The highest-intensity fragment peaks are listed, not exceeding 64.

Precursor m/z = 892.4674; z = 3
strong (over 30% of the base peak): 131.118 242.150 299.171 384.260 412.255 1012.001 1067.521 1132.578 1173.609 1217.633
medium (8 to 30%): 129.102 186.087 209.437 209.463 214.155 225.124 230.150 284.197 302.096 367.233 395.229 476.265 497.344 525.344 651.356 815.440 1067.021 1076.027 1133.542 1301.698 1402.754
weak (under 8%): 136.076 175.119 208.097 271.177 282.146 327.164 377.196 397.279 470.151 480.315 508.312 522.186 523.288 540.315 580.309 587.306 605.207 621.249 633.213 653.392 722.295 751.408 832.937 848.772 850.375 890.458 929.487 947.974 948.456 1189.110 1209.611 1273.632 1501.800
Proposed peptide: IQGLIQGADDYVTKPFNPLEVMAR, probability 99%
Molecular formula: C120H191N31O36S
Calculated mass: 2674.3789 Da
Intensity explained: 84%
Bonds covered: 17 of 23
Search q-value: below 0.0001
Neutral mass: 2674.380 Da
Order not shown by the fragments: I1-Q2, G7-A8, P15-F16, P18-E20, M22-A23
What each peak is: 136.076 (Imm-Y), 175.119 (y1), 186.087 (internal QG), 214.155 (a2), 225.124 (b2-NH3), 230.150 (internal TK), 242.150 (b2), 271.177 (a3), 282.146 (b3-NH3), 284.197 (internal GLI), 299.171 (b3), 302.096 (internal ADD), 377.196 (y3), 384.260 (a4), 395.229 (b4-NH3), 412.255 (b4), 476.265 (y4), 497.344 (a5), 508.312 (b5-NH3), 525.344 (b5), 587.306 (y10(2+)), 651.356 (y11(2+)), 653.392 (b6), 751.408 (y13(2+)), 815.440 (y7), 832.937 (y14(2+)), 890.458 (y15(2+)), 929.487 (y8), 947.974 (y16(2+)), 1012.001 (y18(2+)), 1067.021 (y19-H2O(2+)), 1067.521 (y19-NH3(2+)), 1076.027 (y19(2+)), 1132.578 (y20(2+)), 1173.609 (y10), 1189.110 (y21(2+)), 1217.633 (y22(2+)), 1273.632 (b12), 1301.698 (y11), 1402.754 (y12), 1501.800 (y13)

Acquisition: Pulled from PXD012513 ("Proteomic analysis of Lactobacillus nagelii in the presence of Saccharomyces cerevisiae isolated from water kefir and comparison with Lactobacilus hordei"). Label-free proteomics of water kefir lactic acid bacteria (Lactobacillus nagelii and Lactobacillus hordei) grown alone or in co-culture with Saccharomyces cerevisiae, to predict metabolic exchange between bacteria and yeast. Cultures were grown in water kefir medium for 10 h in triplicate; this dataset holds a single-culture L. hordei run. Sample conditions: organism: Liquorilactobacillus hordei; strain: TMW 1.1822; material: whole culture cells; treatment: none (single culture); time: 10 hour; medium: water kefir medium. Digestion protease: trypsin. Mass spectrometer: Q Exactive HF. Fragmentation method: HCD.